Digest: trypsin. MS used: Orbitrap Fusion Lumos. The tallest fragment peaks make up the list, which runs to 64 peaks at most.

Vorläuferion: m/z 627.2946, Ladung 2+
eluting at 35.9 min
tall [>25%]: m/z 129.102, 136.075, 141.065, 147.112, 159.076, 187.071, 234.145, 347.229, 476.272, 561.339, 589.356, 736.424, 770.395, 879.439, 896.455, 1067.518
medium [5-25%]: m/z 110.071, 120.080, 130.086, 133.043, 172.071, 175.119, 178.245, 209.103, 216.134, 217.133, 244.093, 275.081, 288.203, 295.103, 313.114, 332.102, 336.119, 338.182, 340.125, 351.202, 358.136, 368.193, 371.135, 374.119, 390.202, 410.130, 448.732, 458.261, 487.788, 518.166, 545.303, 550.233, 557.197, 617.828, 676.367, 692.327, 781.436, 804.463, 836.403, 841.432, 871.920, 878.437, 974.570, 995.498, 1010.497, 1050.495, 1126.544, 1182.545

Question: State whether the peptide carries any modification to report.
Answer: Yep: deamidation on N2 and carbamidomethylation on C5.

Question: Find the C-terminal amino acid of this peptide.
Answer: K = lysine.

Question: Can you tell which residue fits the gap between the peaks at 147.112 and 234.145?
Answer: Taking the difference yields 87.033, in agreement with serine (S), residue mass 87.032.

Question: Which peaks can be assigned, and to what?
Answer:
- Imm-F, 120.080
- y1-H2O, 129.102
- y1-NH3, 130.086
- Imm-C(cam), 133.043
- y1, 147.112
- a2, 159.076
- int. GN, 172.071
- b2, 187.071
- y2-H2O, 216.134
- y2, 234.145
- b3, 244.093
- int. NC[Carbamidomethyl], 275.081
- int. GNC[Carbamidomethyl], 332.102
- b4-H2O, 340.125
- y3, 347.229
- b4, 358.136
- int. FIE, 390.202
- y7^2, 448.732
- y4-H2O, 458.261
- y4, 476.272
- b5, 518.166
- int. C[Carbamidomethyl]FIE, 550.233
- y5, 589.356
- y6, 736.424
- y7-H2O, 878.437
- y7, 896.455
- y8, 1010.497
- y9-NH3, 1050.495
- y9, 1067.518
- y10, 1182.545

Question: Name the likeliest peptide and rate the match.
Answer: {"AN[Deamidated]GNC[Carbamidomethyl]FIEISK": "near certain"}

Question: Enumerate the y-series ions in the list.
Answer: y1, y2, y3, y4, y5, y6, y7, y8, y9 and y10.

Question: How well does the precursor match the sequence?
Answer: We calculate m/z 627.2952, so the error is -0.9 ppm.

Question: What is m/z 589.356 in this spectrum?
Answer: Peak at m/z 589.356, assigned y5: the last 5 residues (IEISK), charge 1+.